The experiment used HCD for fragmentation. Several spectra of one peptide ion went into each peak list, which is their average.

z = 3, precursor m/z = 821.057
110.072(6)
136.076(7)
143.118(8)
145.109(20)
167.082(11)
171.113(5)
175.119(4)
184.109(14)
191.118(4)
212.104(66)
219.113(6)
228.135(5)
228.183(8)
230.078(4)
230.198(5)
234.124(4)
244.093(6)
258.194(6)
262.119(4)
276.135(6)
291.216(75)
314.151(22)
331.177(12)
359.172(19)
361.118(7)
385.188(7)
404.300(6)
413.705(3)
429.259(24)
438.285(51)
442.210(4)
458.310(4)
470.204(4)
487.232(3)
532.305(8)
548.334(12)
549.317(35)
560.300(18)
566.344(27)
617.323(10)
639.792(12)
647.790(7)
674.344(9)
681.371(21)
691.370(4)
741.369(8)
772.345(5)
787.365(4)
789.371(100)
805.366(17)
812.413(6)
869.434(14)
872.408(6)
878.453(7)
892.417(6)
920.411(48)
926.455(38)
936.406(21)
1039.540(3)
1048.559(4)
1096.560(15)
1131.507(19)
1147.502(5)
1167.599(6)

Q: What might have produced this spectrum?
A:
* (+144.10)-LGNMGGDM(+15.99)PNFAGLGGMDQFK(+144.10) - 0.99

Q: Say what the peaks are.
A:
- int GL-CO, 143.118
- cleaved tag, 145.109
- int GL, 171.113
- int PN-CO, 184.109
- int FA-CO, 191.118
- int PN, 212.104
- int FA, 219.113
- int GLG, 228.135
- int GGD, 230.078
- a1+, 230.198
- int NF-CO, 234.124
- int DQ, 244.093
- b1+, 258.194
- int NF, 262.119
- int QF, 276.135
- y1+, 291.216
- int PNF, 359.172
- int MGGD, 361.118
- b3+, 429.259
- y2+, 438.285
- int PNFAG, 487.232
- a4+, 532.305
- y3-H2O+, 548.334
- y3-NH3+, 549.317
- b4+, 560.300
- y3+, 566.344
- b5+, 617.323
- b6+, 674.344
- y4+, 681.371
- b7-NH3+, 772.345
- b7+, 789.371
- y5+, 812.413
- y6+, 869.434
- b8-CH4SO+, 872.408
- y7+, 926.455
- b8+, 936.406
- y8+, 1039.540
- y9+, 1096.560
- b10+, 1147.502
- y10+, 1167.599

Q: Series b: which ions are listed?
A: b1, b3, b4, b5, b6, b7, b8 and b10.

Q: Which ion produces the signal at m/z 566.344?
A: m/z 566.344 is assigned as y3+, that is, the last 3 residues (QFK), charge 1+.

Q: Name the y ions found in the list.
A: y1, y2, y3, y4, y5, y6, y7, y8, y9 and y10.